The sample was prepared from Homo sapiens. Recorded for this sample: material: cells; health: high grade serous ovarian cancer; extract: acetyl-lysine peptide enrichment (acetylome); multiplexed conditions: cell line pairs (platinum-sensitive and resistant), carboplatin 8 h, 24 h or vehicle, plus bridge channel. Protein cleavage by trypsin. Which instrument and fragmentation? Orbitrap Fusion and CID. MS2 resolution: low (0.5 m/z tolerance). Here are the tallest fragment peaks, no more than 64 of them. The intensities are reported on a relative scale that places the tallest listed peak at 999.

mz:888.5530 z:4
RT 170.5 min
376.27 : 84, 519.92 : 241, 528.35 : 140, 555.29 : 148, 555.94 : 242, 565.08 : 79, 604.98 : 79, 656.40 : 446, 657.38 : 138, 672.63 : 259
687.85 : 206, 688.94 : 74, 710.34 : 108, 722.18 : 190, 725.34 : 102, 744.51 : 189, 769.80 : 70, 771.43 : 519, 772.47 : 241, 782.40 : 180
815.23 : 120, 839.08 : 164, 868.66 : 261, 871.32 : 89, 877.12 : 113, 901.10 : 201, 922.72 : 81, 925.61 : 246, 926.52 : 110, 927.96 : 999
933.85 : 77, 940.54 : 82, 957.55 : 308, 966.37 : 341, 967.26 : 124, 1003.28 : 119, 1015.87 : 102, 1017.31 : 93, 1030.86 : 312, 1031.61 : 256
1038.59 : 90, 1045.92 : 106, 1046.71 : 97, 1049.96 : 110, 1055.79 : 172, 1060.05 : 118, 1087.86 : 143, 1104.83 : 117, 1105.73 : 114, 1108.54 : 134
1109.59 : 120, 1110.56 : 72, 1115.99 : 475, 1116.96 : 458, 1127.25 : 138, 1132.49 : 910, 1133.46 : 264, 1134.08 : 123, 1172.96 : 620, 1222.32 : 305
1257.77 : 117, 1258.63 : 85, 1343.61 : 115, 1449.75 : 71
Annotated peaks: y1 +K(tmt) 376.27 | y5 771.43 | y6++ +K(tmt) 565.08 | y9++ +GSA 672.63 | y10++ +V 722.18 | y12++ +LK(tmt) 957.55 | y13++ +F 1030.86 | y13+++ 687.85 | y15++ +GI 1115.99 | y15+++ 744.51 | y17+++ +VL 815.23 | y18++ +A 1257.77 | y21+++ +DGL 933.85 | y22+++ +P 966.37 | b3 +(tmt)-AVQ 528.35 | b4 +Q 656.40 | b6 +PD 868.66 | b7 +G 925.61 | b8 +L 1038.59 | b10++ +AV 604.98 | b17++ 1104.83 | b21+++ 927.96 | b4 iso1 657.38 | y5 iso1 772.47 | b7 iso1 926.52
Interpretation: (tmt)-AVQQPDGLAVLGIFLK(tmt)VGSAK(tmt)PGLQK(tmt) (confidence 99%)
Elemental formula: C153[13C]16H284N36[15N]4O41 | Calculated monoisotopic mass: 3550.1786 Da | Precursor error: +1.2 ppm | From protein: Carbonic anhydrase 2 (CA2, P00918) | Location: 133-158 | Organism: Homo sapiens | Observed mass: 3550.183 Da